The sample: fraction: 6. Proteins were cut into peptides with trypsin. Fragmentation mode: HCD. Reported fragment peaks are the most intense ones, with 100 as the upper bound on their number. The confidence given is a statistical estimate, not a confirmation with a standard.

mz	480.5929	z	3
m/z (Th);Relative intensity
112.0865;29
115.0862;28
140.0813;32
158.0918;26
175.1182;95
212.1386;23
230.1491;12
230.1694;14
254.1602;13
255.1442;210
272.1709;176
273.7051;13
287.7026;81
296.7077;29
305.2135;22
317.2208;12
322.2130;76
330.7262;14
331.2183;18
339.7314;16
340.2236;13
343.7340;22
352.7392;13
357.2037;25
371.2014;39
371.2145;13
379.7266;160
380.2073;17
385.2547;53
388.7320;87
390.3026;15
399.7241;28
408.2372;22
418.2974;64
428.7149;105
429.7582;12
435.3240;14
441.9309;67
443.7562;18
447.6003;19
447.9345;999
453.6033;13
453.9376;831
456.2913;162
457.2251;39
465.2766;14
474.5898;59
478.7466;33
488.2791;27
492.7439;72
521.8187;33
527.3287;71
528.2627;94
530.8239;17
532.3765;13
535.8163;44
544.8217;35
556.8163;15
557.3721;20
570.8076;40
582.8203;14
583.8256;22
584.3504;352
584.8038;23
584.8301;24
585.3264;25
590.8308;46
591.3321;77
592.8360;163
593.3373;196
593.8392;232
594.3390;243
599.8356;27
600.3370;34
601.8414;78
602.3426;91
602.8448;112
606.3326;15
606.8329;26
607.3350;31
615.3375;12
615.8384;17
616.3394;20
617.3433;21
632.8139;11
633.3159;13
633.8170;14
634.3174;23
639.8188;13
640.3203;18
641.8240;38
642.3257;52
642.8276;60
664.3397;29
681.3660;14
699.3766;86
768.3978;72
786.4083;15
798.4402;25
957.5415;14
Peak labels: 175.1182 = y(1) +R, 272.1709 = y(2) +P, 385.2547 = y(3) +I, 456.2913 = y(4) +A, 527.3287 = y(5) +A, 584.3504 = y(6) +G, 699.3766 = y(7) +D, 418.2974 = b(1) +(tmtpro)-L, 287.7026 = b(2)++ +R, 371.2014 = b(3)++ +S(ph), 428.7149 = b(4)++ +D, 457.2251 = b(5)++ +G, 492.7439 = b(6)++ +A, 528.2627 = b(7)++ +A, 584.8038 = b(8)++ +I, 158.0918 = y(1)-NH3, 254.1602 = y(2)-H2O, 255.1442 = y(2)-NH3, 681.3660 = y(7)-H2O, 768.3978 = y(8)-H3PO4, 557.3721 = b(2)-NH3, 322.2130 = b(3)-H3PO4++, 379.7266 = b(4)-H3PO4++, 408.2372 = b(5)-H3PO4++, 443.7562 = b(6)-H3PO4++, 957.5415 = b(7)-H3PO4, 535.8163 = b(8)-H3PO4++, 390.3026 = a(1), 447.9345 = parent-H3PO4+++, 474.5898 = parent-H2O+++, 112.0865 = imm. R-NH3, 305.2135 = tag ion
Rank 1: (tmtpro)-LRS(ph)DGAAIPR [0.99]
Mods: a TMTpro tag on the N-terminus and phosphorylation on S3
Calculated monoisotopic mass: 1438.7618 Da
Error: -3.4 ppm
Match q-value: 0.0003
Observed mass: 1438.757 Da
Order not shown by the fragments: none